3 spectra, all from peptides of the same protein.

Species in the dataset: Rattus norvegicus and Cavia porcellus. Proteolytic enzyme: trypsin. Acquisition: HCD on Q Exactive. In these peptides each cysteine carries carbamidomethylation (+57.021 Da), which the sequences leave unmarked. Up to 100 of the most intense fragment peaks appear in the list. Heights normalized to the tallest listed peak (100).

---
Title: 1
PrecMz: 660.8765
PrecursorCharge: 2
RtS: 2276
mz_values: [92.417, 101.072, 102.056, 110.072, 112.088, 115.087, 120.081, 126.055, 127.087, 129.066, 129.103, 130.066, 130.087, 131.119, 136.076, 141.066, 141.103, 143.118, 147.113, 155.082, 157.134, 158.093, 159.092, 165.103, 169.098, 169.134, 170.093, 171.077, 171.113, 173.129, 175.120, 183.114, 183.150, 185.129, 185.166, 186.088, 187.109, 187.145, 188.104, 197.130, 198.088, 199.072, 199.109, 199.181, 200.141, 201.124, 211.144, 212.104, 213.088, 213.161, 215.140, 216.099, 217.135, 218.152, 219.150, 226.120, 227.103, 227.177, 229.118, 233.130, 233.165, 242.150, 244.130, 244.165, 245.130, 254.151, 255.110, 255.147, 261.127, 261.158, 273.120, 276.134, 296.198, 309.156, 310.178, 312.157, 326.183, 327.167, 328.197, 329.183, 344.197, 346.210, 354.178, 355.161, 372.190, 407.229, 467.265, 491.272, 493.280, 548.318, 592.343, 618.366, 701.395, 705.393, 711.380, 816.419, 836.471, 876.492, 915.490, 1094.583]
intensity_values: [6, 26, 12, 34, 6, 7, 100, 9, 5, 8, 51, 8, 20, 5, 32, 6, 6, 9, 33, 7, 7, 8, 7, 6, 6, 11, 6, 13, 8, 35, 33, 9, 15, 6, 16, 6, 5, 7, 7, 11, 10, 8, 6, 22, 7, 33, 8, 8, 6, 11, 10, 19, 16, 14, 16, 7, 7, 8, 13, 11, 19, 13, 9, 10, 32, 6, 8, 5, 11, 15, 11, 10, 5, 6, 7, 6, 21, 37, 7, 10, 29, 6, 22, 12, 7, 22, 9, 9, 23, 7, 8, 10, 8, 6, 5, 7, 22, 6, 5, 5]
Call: QSGVIPFVFQAK
Confidence: secure
Peak identities: a1 at 101.072 | imm(F) at 120.081 | y1-H2O at 129.103 | y1-NH3 at 130.087 | y1 at 147.113 | a2 at 188.104 | b2-H2O at 198.088 | b2-NH3 at 199.072 | y2-H2O at 200.141 | y2-NH3 at 201.124 | b2 at 216.099 | y2 at 218.152 | SGV-H2O internal at 226.120 | SGV internal at 244.130 | b3-H2O at 255.110 | b3 at 273.120 | y3-H2O at 328.197 | y3-NH3 at 329.183 | a4 at 344.197 | y3 at 346.210 | b4-H2O at 354.178 | b4-NH3 at 355.161 | b4 at 372.190 | b5-H2O at 467.265 | y4 at 493.280 | y5 at 592.343 | b7-H2O at 711.380 | y7 at 836.471

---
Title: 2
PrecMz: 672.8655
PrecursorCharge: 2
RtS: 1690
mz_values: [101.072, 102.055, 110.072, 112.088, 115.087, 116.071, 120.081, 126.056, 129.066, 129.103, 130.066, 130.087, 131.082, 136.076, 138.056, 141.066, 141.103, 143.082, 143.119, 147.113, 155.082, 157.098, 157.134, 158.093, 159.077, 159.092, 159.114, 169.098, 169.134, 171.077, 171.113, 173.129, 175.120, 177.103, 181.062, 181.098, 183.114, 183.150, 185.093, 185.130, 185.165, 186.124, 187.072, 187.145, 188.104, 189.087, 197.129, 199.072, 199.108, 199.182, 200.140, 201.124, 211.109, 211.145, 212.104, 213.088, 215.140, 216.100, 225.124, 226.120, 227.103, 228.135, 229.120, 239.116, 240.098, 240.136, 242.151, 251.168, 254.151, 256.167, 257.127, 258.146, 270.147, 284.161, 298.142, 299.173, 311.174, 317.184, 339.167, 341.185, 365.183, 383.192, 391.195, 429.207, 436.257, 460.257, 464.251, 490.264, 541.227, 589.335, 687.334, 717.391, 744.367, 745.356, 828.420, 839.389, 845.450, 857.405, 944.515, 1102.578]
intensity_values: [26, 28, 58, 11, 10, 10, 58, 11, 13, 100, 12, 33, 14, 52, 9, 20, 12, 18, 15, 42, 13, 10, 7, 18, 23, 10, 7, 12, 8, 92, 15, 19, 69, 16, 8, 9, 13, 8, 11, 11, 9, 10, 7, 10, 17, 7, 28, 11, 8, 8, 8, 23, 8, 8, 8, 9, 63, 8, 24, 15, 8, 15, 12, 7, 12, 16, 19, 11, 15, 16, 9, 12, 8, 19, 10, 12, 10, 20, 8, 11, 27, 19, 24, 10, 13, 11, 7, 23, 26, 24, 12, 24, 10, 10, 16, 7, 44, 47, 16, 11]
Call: ELGTVQQVVSER
Confidence: secure
Peak identities: imm(Q) at 101.072 | a1 at 102.055 | imm(R-NH3) at 112.088 | y1-NH3 at 158.093 | y1 at 175.120 | a2 at 215.140 | b2-H2O at 225.124 | GTV-H2O internal at 240.136 | GTV internal at 258.146 | b4-H2O at 383.192 | y3 at 391.195 | y8-NH3++ at 464.251 | y4 at 490.264 | y5 at 589.335 | y6 at 717.391 | y7-NH3 at 828.420 | y7 at 845.450 | y8 at 944.515

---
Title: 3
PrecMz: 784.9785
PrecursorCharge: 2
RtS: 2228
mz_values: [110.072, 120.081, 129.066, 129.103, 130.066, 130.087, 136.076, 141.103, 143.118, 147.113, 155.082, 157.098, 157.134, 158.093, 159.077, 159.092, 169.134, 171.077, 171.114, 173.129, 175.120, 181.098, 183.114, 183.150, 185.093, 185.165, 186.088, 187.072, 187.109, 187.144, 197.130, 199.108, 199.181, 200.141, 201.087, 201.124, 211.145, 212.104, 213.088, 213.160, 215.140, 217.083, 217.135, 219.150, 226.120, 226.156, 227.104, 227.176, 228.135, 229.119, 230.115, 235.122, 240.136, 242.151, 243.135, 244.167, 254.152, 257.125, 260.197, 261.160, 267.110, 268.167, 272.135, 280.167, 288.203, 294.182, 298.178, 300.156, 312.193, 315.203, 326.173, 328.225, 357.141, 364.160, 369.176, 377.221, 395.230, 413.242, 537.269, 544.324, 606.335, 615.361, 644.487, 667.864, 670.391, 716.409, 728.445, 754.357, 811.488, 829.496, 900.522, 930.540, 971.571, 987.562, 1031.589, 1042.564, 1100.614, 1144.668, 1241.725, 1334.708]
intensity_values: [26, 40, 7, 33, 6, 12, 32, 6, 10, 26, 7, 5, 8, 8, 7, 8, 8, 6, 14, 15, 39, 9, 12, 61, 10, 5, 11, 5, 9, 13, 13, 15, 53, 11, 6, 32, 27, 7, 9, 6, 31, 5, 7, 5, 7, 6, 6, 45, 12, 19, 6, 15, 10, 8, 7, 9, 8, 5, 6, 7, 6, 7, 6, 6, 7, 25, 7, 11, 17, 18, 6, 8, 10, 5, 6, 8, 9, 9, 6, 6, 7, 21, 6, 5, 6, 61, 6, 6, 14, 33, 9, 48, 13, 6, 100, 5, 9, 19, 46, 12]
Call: LLTPITTLTAQQIR
Confidence: secure
Peak identities: y1-NH3 at 158.093 | y1 at 175.120 | a2 at 199.181 | b2 at 227.176 | y2 at 288.203 | LTP-H2O internal at 294.182 | LTP internal at 312.193 | b3 at 328.225 | TPIT internal at 413.242 | y4 at 544.324 | y5 at 615.361 | y6 at 716.409 | y7-H2O at 811.488 | y7 at 829.496 | y8 at 930.540 | y9 at 1031.589 | y10 at 1144.668 | y11 at 1241.725

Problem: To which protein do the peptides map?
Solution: Collagen type VI alpha 3 chain (COL6A3, A0A286XZP1, Cavia porcellus).